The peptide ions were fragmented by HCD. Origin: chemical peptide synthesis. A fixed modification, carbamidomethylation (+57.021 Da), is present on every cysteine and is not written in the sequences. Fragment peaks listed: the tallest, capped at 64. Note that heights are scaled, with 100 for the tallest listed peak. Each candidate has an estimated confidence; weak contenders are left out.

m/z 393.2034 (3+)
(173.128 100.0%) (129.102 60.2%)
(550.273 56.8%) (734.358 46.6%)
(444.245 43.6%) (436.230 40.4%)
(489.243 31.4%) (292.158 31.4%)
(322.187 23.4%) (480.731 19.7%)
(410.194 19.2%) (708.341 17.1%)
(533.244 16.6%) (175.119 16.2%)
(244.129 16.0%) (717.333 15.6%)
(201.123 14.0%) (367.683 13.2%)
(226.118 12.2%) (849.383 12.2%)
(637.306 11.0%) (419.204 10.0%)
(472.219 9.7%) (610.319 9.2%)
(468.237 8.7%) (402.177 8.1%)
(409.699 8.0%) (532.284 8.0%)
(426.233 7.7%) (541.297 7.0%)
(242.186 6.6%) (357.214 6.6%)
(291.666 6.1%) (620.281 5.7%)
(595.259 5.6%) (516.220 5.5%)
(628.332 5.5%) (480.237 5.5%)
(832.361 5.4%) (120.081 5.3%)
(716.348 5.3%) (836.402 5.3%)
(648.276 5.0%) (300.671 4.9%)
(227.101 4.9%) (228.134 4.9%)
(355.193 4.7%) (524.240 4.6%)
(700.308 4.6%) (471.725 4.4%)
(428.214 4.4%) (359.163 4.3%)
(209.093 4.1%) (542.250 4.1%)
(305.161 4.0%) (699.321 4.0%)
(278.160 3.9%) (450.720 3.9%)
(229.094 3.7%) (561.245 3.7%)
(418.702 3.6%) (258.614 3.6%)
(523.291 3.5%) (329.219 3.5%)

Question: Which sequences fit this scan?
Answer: SLKDPSNNFR (0.99)

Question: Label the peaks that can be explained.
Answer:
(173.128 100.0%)[a2] (129.102 60.2%)[unassigned]
(550.273 56.8%)[y4] (734.358 46.6%)[y6]
(444.245 43.6%)[b4] (436.230 40.4%)[y3]
(489.243 31.4%)[y8^2] (292.158 31.4%)[unassigned]
(322.187 23.4%)[y2] (480.731 19.7%)[y8-NH3^2]
(410.194 19.2%)[unassigned] (708.341 17.1%)[unassigned]
(533.244 16.6%)[y4-NH3] (175.119 16.2%)[y1]
(244.129 16.0%)[internal-KD] (717.333 15.6%)[y6-NH3]
(201.123 14.0%)[b2] (367.683 13.2%)[y6^2]
(226.118 12.2%)[unassigned] (849.383 12.2%)[y7]
(637.306 11.0%)[y5] (419.204 10.0%)[y3-NH3]
(472.219 9.7%)[unassigned] (610.319 9.2%)[b6-H2O]
(468.237 8.7%)[unassigned] (402.177 8.1%)[unassigned]
(409.699 8.0%)[unassigned] (532.284 8.0%)[unassigned]
(426.233 7.7%)[b4-H2O] (541.297 7.0%)[b5]
(242.186 6.6%)[internal-LK] (357.214 6.6%)[internal-LKD]
(291.666 6.1%)[unassigned] (620.281 5.7%)[y5-NH3]
(595.259 5.6%)[unassigned] (516.220 5.5%)[unassigned]
(628.332 5.5%)[b6] (480.237 5.5%)[y8-H2O^2]
(832.361 5.4%)[y7-NH3] (120.081 5.3%)[immonium F]
(716.348 5.3%)[y6-H2O] (836.402 5.3%)[unassigned]
(648.276 5.0%)[unassigned] (300.671 4.9%)[unassigned]
(227.101 4.9%)[unassigned] (228.134 4.9%)[unassigned]
(355.193 4.7%)[unassigned] (524.240 4.6%)[unassigned]
(700.308 4.6%)[unassigned] (471.725 4.4%)[unassigned]
(428.214 4.4%)[internal-KDPS] (359.163 4.3%)[unassigned]
(209.093 4.1%)[unassigned] (542.250 4.1%)[unassigned]
(305.161 4.0%)[y2-NH3] (699.321 4.0%)[unassigned]
(278.160 3.9%)[unassigned] (450.720 3.9%)[unassigned]
(229.094 3.7%)[internal-NN] (561.245 3.7%)[unassigned]
(418.702 3.6%)[unassigned] (258.614 3.6%)[unassigned]
(523.291 3.5%)[b5-H2O] (329.219 3.5%)[b3]

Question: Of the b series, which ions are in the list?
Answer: b2, b3, b4, b5 and b6.

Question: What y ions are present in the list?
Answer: y1, y2, y3, y4, y5, y6, y7 and y8.

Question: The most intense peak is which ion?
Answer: At m/z 173.128: a2, corresponding to the first 2 residues (SL), charge 1+, minus CO.